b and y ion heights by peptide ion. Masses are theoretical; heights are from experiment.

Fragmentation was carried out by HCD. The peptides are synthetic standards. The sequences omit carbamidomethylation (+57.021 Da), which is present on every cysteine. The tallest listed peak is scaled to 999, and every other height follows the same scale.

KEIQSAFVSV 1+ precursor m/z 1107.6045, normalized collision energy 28
258.1448  36 b2; 371.2289  49 b3; 499.2875  95 b4; 586.3195  72 b5; 657.3566  313 b6;
737.3828  36 y7; 804.4250  490 b7; 850.4669  33 y8; 903.4935  999 b8; 990.5255  296 b9

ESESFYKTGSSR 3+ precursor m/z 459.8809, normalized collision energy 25
175.0951  9 y3^2+; 175.1190  11 y1; 203.6059  9 y4^2+; 217.0819  72 b2; 254.1297  36 y5^2+;
262.1510  26 y2; 318.1772  212 y6^2+; 349.1830  87 y3; 399.7089  516 y7^2+; 406.2045  297 y4;
436.1953  25 b7^2+; 473.2431  487 y8^2+; 507.2521  416 y5; 516.7591  999 y9^2+; 581.2804  292 y10^2+;
624.7964  141 y11^2+; 635.3471  77 y6; 798.4105  35 y7; 945.4789  2 y8

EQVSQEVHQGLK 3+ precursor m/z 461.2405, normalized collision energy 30
147.1128  73 y1; 159.1128  26 y3^2+; 258.1085  90 b2; 260.1969  9 y2; 291.6715  34 y5^2+;
317.2183  48 y3; 341.2057  41 y6^2+; 357.1768  12 b3; 405.7271  63 y7^2+; 444.2089  43 b4;
445.2769  68 y4; 469.7563  109 y8^2+; 513.2723  999 y9^2+; 562.8066  376 y10^2+; 572.2675  4 b5;
582.3358  133 y5; 626.8359  6 y11^2+; 681.4042  81 y6; 810.4468  130 y7; 938.5054  17 y8;
1025.5375  18 y9

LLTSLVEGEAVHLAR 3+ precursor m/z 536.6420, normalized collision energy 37
175.1190  427 y1; 227.1754  470 b2; 248.6532  101 y4^2+; 333.7059  139 y6^2+; 359.2401  257 y3;
426.7379  121 y8^2+; 491.2592  262 y9^2+; 496.2990  528 y4; 540.7935  165 y10^2+; 595.3674  343 y5;
666.4045  421 y6; 795.4471  129 y7; 852.4686  999 y8; 981.5112  984 y9; 1080.5796  432 y10

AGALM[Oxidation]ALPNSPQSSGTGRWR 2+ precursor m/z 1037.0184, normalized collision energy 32
175.1190  650 y1; 361.1983  185 y2; 460.2224  222 b5; 531.2595  354 b6; 644.3436  391 b7;
715.3502  916 y13^2+; 771.8922  366 y14^2+; 807.4108  352 y15^2+; 819.4220  270 y7; 880.9285  250 y16^2+;
906.4540  196 y8; 1131.5654  354 y10; 1218.5974  256 y11; 1429.6931  999 y13

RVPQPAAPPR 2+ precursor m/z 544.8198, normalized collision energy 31
175.1190  305 y1; 256.1768  248 b2; 272.1717  24 y2; 289.6741  29 b5^2+; 325.1927  105 b6^2+;
360.7112  95 b7^2+; 369.2245  214 y3; 409.2376  65 b8^2+; 417.2350  109 y8^2+; 440.2616  22 y4;
466.7693  52 y9^2+; 481.2881  144 b4; 608.3515  414 y6; 649.3780  130 b6; 720.4152  999 b7;
817.4679  30 b8; 833.4628  815 y8; 914.5207  102 b9; 932.5312  444 y9

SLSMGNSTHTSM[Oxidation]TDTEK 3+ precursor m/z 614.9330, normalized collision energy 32
147.1128  125 y1; 201.1234  442 b2; 276.1554  57 y2; 288.1554  152 b3; 377.2031  184 y3;
492.2300  44 y4; 533.2295  68 y9^2+; 583.7534  40 y10^2+; 593.2777  56 y5; 627.2693  75 y11^2+;
684.2908  83 y12^2+; 712.8016  550 y13^2+; 740.3131  28 y6; 778.3218  224 y14^2+; 821.8378  999 y15^2+;
827.3452  113 y7; 878.3798  12 y16^2+; 928.3928  145 y8; 1065.4517  125 y9; 1103.4786  12 b11;
1166.4994  59 y10; 1253.5314  31 y11; 1424.5958  23 y13

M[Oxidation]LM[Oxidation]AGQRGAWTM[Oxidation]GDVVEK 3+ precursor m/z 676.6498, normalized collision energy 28
147.1128  250 y1; 261.1267  576 b2; 276.1554  353 y2; 375.2238  128 y3; 397.1917  35 y7^2+;
408.1621  288 b3; 439.2046  38 b8^2+; 447.7155  56 y8^2+; 474.2922  211 y4; 474.7231  69 b9^2+;
540.7551  69 y9^2+; 646.3406  260 y6; 682.8350  60 y12^2+; 775.3750  555 y14^2+; 777.8286  52 b14^2+;
793.3760  275 y7; 810.8936  899 y15^2+; 884.4113  999 y16^2+; 894.4237  264 y8; 940.9533  114 y17^2+;
948.4390  57 b9; 1080.5031  115 y9; 1134.5183  42 b10

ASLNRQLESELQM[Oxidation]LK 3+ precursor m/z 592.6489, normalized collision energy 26
147.1128  98 y1; 159.0764  260 b2; 260.1969  69 y2; 268.1490  13 y4^2+; 272.1605  9 b3;
324.6911  97 y5^2+; 335.6852  138 b6^2+; 386.2034  15 b4; 392.2272  156 b7^2+; 407.2323  219 y3;
432.7284  125 y7^2+; 456.7485  295 b8^2+; 497.2497  11 y8^2+; 500.2645  120 b9^2+; 535.2908  446 y4;
542.3045  103 b5; 553.7917  17 y9^2+; 564.7858  134 b10^2+; 621.3279  34 b11^2+; 648.3749  638 y5;
670.3631  344 b6; 685.3572  14 b12^2+; 695.8716  115 y11^2+; 752.8931  609 y12^2+; 758.8749  71 b13^2+;
777.4175  350 y6; 783.4471  321 b7; 809.4351  714 y13^2+; 815.4169  14 b14^2+; 852.9511  306 y14^2+;
864.4495  999 y7; 912.4897  337 b8; 993.4921  397 y8; 999.5218  70 b9; 1106.5762  33 y9;
1128.5643  144 b10; 1241.6484  12 b11

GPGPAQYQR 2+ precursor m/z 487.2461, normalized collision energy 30
155.0815  385 b2; 175.1190  111 y1; 212.1030  163 b3; 303.1775  70 y2; 309.1557  26 b4;
333.1719  6 y5^2+; 380.1928  57 b5; 381.6983  632 y6^2+; 410.2090  176 y7^2+; 458.7354  436 y8^2+;
466.2408  277 y3; 508.2514  21 b6; 594.2994  283 y4; 665.3365  305 y5; 762.3893  408 y6;
819.4108  999 y7

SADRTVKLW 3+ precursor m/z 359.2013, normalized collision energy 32
159.0764  217 b2; 205.0972  999 y1; 318.1812  297 y2; 401.7503  91 y6^2+; 430.2045  42 b4;
436.2534  119 b8^2+; 446.2762  87 y3; 459.2638  185 y7^2+; 494.7823  186 y8^2+; 531.2521  66 b5;
630.3206  57 b6; 758.4155  90 b7; 802.4934  120 y6

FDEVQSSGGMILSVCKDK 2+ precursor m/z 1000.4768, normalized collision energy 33
263.1026  718 b2; 390.2347  100 y3; 392.1452  999 b3; 491.2137  244 b4; 550.2654  441 y4;
649.3338  216 y5; 736.3658  586 y6; 849.4499  391 y7; 962.5339  102 y8; 1150.5958  149 y10;
1207.6173  207 y11; 1294.6494  216 y12; 1381.6814  422 y13; 1509.7400  99 y14

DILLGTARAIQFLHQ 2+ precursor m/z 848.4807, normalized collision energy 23
147.0764  113 y1; 229.1183  45 b2; 284.1353  425 y2; 342.2024  72 b3; 397.2194  102 y3;
455.2864  28 b4; 544.2878  83 y4; 576.8404  40 b11^2+; 650.3746  78 b12^2+; 672.3464  56 y5;
677.8831  31 y12^2+; 706.9166  35 b13^2+; 734.4252  81 y13^2+; 775.4461  999 b14^2+; 790.9672  157 y14^2+;
1024.6150  106 b10; 1152.6736  89 b11; 1241.6749  48 y11; 1299.7419  83 b12; 1412.8260  227 b13